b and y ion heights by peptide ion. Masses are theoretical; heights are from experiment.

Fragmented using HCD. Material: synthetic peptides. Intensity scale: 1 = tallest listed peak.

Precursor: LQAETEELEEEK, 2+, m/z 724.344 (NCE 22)
147.1128 → 0.030 <y(1)+>
242.1499 → 1.000 <b(2)+>
276.1554 → 0.050 <y(2)+>
313.1870 → 0.210 <b(3)+>
405.1980 → 0.070 <y(3)+>
442.2296 → 0.110 <b(4)+>
534.2406 → 0.080 <y(4)+>
543.2773 → 0.030 <b(5)+>
603.7723 → 0.010 <y(10)++>
647.3246 → 0.050 <y(5)+>
667.8015 → 0.130 <y(11)++>
672.3199 → 0.020 <b(6)+>
776.3672 → 0.060 <y(6)+>
801.3625 → 0.020 <b(7)+>
905.4099 → 0.070 <y(7)+>
914.4465 → 0.020 <b(8)+>
1006.4575 → 0.150 <y(8)+>
1043.4891 → 0.020 <b(9)+>
1135.5001 → 0.130 <y(9)+>
1206.5372 → 0.650 <y(10)+>

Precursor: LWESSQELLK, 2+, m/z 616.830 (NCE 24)
147.1128 → 0.040 <y(1)+>
260.1969 → 0.020 <y(2)+>
300.1707 → 0.430 <b(2)+>
373.2809 → 0.010 <y(3)+>
429.2133 → 0.080 <b(3)+>
502.3235 → 0.020 <y(4)+>
560.2877 → 0.140 <y(9)++>
630.3821 → 0.020 <y(5)+>
717.4141 → 0.080 <y(6)+>
804.4462 → 0.360 <y(7)+>
933.4888 → 1.000 <y(8)+>
973.4625 → 0.010 <b(8)+>
1086.5466 → 0.010 <b(9)+>
1119.5681 → 0.110 <y(9)+>

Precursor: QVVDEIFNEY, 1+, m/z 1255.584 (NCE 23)
228.1343 → 0.020 <b(2)+>
327.2027 → 0.050 <b(3)+>
425.1667 → 0.030 <y(3)+>
442.2296 → 0.050 <b(4)+>
571.2722 → 0.430 <b(5)+>
572.2351 → 0.150 <y(4)+>
684.3563 → 0.930 <b(6)+>
685.3192 → 0.130 <y(5)+>
831.4247 → 0.520 <b(7)+>
929.3887 → 0.110 <y(7)+>
945.4677 → 0.320 <b(8)+>
1028.4572 → 0.120 <y(8)+>
1074.5103 → 1.000 <b(9)+>

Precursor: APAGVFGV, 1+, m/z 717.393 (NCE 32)
118.0863 → 0.040 <y(1)+>
169.0972 → 0.340 <b(2)+>
240.1343 → 0.100 <b(3)+>
297.1557 → 0.670 <b(4)+>
322.1761 → 0.220 <y(3)+>
396.2242 → 1.000 <b(5)+>
478.2660 → 0.050 <y(5)+>
543.2925 → 0.300 <b(6)+>
600.3140 → 0.140 <b(7)+>
646.3559 → 0.190 <y(7)+>

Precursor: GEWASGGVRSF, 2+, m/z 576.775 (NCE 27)
166.0863 → 0.050 <y(1)+>
187.0713 → 0.070 <b(2)+>
253.1183 → 0.040 <y(2)+>
373.1506 → 0.290 <b(3)+>
409.2194 → 0.080 <y(3)+>
444.1878 → 0.140 <b(4)+>
483.7432 → 0.120 <y(9)++>
508.2878 → 0.040 <y(4)+>
531.2198 → 0.060 <b(5)+>
565.3093 → 0.120 <y(5)+>
588.2413 → 0.020 <b(6)+>
622.3307 → 0.430 <y(6)+>
709.3628 → 1.000 <y(7)+>
744.3311 → 0.010 <b(8)+>
780.3999 → 0.580 <y(8)+>
900.4323 → 0.040 <b(9)+>
966.4792 → 0.150 <y(9)+>

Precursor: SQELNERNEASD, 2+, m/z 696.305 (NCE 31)
134.0448 → 0.080 <y(1)+>
216.0979 → 1.000 <b(2)+>
221.0768 → 0.530 <y(2)+>
292.1139 → 0.080 <y(3)+>
345.1405 → 0.610 <b(3)+>
458.2245 → 0.090 <b(4)+>
486.2307 → 0.030 <b(8)++>
524.2387 → 0.040 <y(9)++>
550.7520 → 0.130 <b(9)++>
572.2675 → 0.070 <b(5)+>
586.2706 → 0.080 <b(10)++>
629.7866 → 0.040 <b(11)++>
691.3005 → 0.160 <y(6)+>
701.3101 → 0.020 <b(6)+>
820.3431 → 0.180 <y(7)+>
857.4112 → 0.080 <b(7)+>
934.3861 → 0.560 <y(8)+>
971.4541 → 0.060 <b(8)+>
1047.4701 → 0.410 <y(9)+>
1100.4967 → 0.210 <b(9)+>
1171.5338 → 0.260 <b(10)+>
1176.5127 → 0.710 <y(10)+>

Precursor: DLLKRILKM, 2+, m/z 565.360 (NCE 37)
150.0583 → 1.000 <y(1)+>
229.1183 → 0.410 <b(2)+>
278.1533 → 0.270 <y(2)+>
313.7029 → 0.040 <b(5)++>
342.2024 → 0.050 <b(3)+>
370.2449 → 0.030 <b(6)++>
391.2374 → 0.030 <y(3)+>
394.7624 → 0.050 <y(6)++>
451.3044 → 0.120 <y(7)++>
490.8344 → 0.320 <b(8)++>
507.8464 → 0.120 <y(8)++>
626.3984 → 0.220 <b(5)+>
660.4225 → 0.200 <y(5)+>
739.4825 → 0.160 <b(6)+>
788.5175 → 0.530 <y(6)+>
852.5665 → 0.350 <b(7)+>
901.6016 → 0.540 <y(7)+>
980.6615 → 0.070 <b(8)+>

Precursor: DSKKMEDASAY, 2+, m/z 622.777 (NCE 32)
182.0812 → 1.000 <y(1)+>
203.0663 → 0.060 <b(2)+>
253.1183 → 0.310 <y(2)+>
331.1612 → 0.020 <b(3)+>
340.1503 → 0.030 <y(3)+>
417.6867 → 0.050 <b(7)++>
453.2053 → 0.090 <b(8)++>
459.2562 → 0.050 <b(4)+>
496.7213 → 0.120 <b(9)++>
532.2399 → 0.100 <b(10)++>
565.2634 → 0.060 <y(10)++>
590.2966 → 0.090 <b(5)+>
719.3392 → 0.090 <b(6)+>
834.3662 → 0.090 <b(7)+>
905.4033 → 0.100 <b(8)+>
914.3924 → 0.030 <y(8)+>
992.4354 → 0.130 <b(9)+>
1063.4724 → 0.100 <b(10)+>